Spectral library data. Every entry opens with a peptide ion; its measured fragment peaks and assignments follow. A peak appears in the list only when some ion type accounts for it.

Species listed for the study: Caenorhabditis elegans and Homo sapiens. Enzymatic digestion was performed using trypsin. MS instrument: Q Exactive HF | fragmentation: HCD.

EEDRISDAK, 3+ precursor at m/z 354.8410
-----
74.061 Th, 9 (y1++)
84.045 Th, 46 (immonium E-H2O)
84.081 Th, 64 (immonium K-NH3)
86.097 Th, 100 (immonium L/I)
88.040 Th, 11 (immonium D)
102.055 Th, 23 (a1)
112.087 Th, 15 (immonium R-NH3)
129.102 Th, 76 (y1-H2O)
130.086 Th, 38 (y1-NH3)
147.113 Th, 68 (y1)
200.140 Th, 9 (y2-H2O)
201.123 Th, 10 (y2-NH3)
218.150 Th, 54 (y2)
241.082 Th, 13 (b2-H2O)
256.608 Th, 7 (b4-H2O++)
333.177 Th, 8 (y3)
420.209 Th, 10 (y4)
472.250 Th, 7 (internal-DRIS)
512.210 Th, 31 (b4-H2O)
-----
Match probability: 0.99

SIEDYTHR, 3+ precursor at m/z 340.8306
-----
74.061 Th, 13 (immonium T)
84.045 Th, 38 (immonium E-H2O)
86.097 Th, 96 (immonium L/I)
88.040 Th, 6 (immonium D)
102.056 Th, 24 (immonium E)
110.072 Th, 35 (immonium H)
112.087 Th, 9 (immonium R-NH3)
136.076 Th, 64 (immonium Y)
158.092 Th, 7 (y1-NH3)
173.129 Th, 100 (a2)
175.119 Th, 54 (y1)
201.124 Th, 11 (b2)
288.648 Th, 8 (y4++)
312.178 Th, 22 (y2)
401.678 Th, 16 (y6-H2O++)
413.225 Th, 22 (y3)
576.289 Th, 11 (y4)
691.320 Th, 7 (y5)
-----
Match probability: 0.99

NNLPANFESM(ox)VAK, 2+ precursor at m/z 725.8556
-----
102.055 Th, 4 (immonium E)
120.081 Th, 5 (immonium F)
129.102 Th, 10 (y1-H2O)
130.087 Th, 5 (y1-NH3)
141.102 Th, 6 (internal-PA-CO)
147.113 Th, 12 (y1)
158.093 Th, 11 (internal-AN-CO)
169.097 Th, 7 (internal-PA)
183.150 Th, 5 (internal-LP-CO)
186.088 Th, 28 (internal-AN)
201.099 Th, 9 (a2)
211.144 Th, 4 (internal-LP)
212.067 Th, 32 (b2-NH3)
218.150 Th, 4 (y2)
229.093 Th, 100 (b2)
283.140 Th, 12 (internal-PAN)
324.165 Th, 4 (b3-H2O)
325.151 Th, 9 (b3-NH3)
342.178 Th, 27 (b3)
523.268 Th, 4 (y10-CH4SO++)
551.290 Th, 7 (y5)
555.270 Th, 9 (y10++)
559.255 Th, 5 (internal-PANFE)
680.329 Th, 4 (y6)
827.396 Th, 4 (y7)
941.442 Th, 6 (y8)
1012.480 Th, 5 (y9)
1045.532 Th, 30 (y10-CH4SO)
1109.531 Th, 27 (y10)
-----
Match probability: 0.99

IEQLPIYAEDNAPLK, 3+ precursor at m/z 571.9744
-----
129.103 Th, 16 (y1-H2O)
130.087 Th, 8 (y1-NH3)
136.076 Th, 100 (immonium Y)
147.113 Th, 22 (y1)
173.092 Th, 6 (internal-AE-CO)
183.149 Th, 28 (internal-LP-CO)
201.087 Th, 6 (internal-AE)
207.113 Th, 13 (internal-YA-CO)
211.144 Th, 19 (internal-LP)
214.155 Th, 5 (internal-QL-CO)
215.139 Th, 12 (a2)
235.106 Th, 8 (internal-YA)
242.150 Th, 7 (internal-QL)
243.134 Th, 12 (b2)
258.110 Th, 8 (internal-EQ)
260.197 Th, 7 (y2)
353.183 Th, 5 (b3-H2O)
357.250 Th, 44 (y3)
371.192 Th, 46 (b3)
374.206 Th, 4 (internal-PIY)
428.286 Th, 8 (y4)
456.281 Th, 5 (a4)
468.245 Th, 6 (internal-EQLP)
484.276 Th, 19 (b4)
542.329 Th, 9 (y5)
581.330 Th, 15 (b5)
657.357 Th, 15 (y6)
694.410 Th, 6 (b6)
768.395 Th, 4 (y7-H2O)
786.401 Th, 20 (y7)
857.439 Th, 20 (y8)
1020.504 Th, 11 (y9)
-----
Match probability: 0.99

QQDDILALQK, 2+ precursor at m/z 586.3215
-----
84.045 Th, 32 (immonium Q-NH3)
84.081 Th, 19 (immonium K-NH3)
86.097 Th, 100 (immonium L/I)
88.040 Th, 7 (immonium D)
101.071 Th, 34 (a1)
129.102 Th, 33 (y1-H2O)
130.087 Th, 22 (y1-NH3)
147.113 Th, 39 (y1)
157.133 Th, 7 (internal-LA-CO)
185.128 Th, 13 (internal-LA)
240.098 Th, 40 (b2-NH3)
242.150 Th, 14 (internal-LQ)
257.161 Th, 14 (y2-H2O)
258.145 Th, 31 (y2-NH3)
275.171 Th, 20 (y2)
344.145 Th, 7 (internal-DDI)
355.124 Th, 11 (b3-NH3)
388.256 Th, 18 (y3)
459.293 Th, 23 (y4)
469.167 Th, 10 (b4-H2O)
470.152 Th, 26 (b4-NH3)
572.379 Th, 22 (y5)
577.314 Th, 12 (precursor-H2O++)
582.249 Th, 6 (b5-H2O)
583.237 Th, 6 (b5-NH3)
695.341 Th, 10 (b6-H2O)
766.374 Th, 18 (b7-H2O)
879.465 Th, 7 (b8-H2O)
915.516 Th, 7 (y8)
-----
Match probability: 0.99

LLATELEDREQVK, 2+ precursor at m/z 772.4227
-----
129.103 Th, 20 (y1-H2O)
130.087 Th, 22 (y1-NH3)
147.113 Th, 36 (y1)
155.082 Th, 10 (internal-AT-H2O)
173.092 Th, 14 (internal-AT)
185.129 Th, 6 (internal-LA)
199.181 Th, 100 (a2)
203.104 Th, 7 (internal-TE-CO)
227.176 Th, 85 (b2)
231.098 Th, 7 (internal-TE)
246.181 Th, 15 (y2)
284.126 Th, 9 (internal-ATE-H2O)
298.212 Th, 20 (b3)
302.137 Th, 8 (internal-ATE)
356.227 Th, 5 (y3-H2O)
415.220 Th, 7 (internal-LATE)
510.298 Th, 5 (b5-H2O)
573.297 Th, 5 (y9++)
623.818 Th, 19 (y10++)
650.331 Th, 8 (y11-H2O++)
659.337 Th, 33 (y11++)
715.878 Th, 19 (y12++)
763.417 Th, 7 (precursor-H2O++)
903.454 Th, 20 (y7)
1016.539 Th, 26 (y8)
1127.580 Th, 6 (y9-H2O)
1145.584 Th, 20 (y9)
1170.607 Th, 5 (b10)
1246.631 Th, 27 (y10)
1298.670 Th, 10 (b11)
1299.663 Th, 13 (y11-H2O)
1300.647 Th, 7 (y11-NH3)
1317.665 Th, 44 (y11)
-----
Match probability: 0.99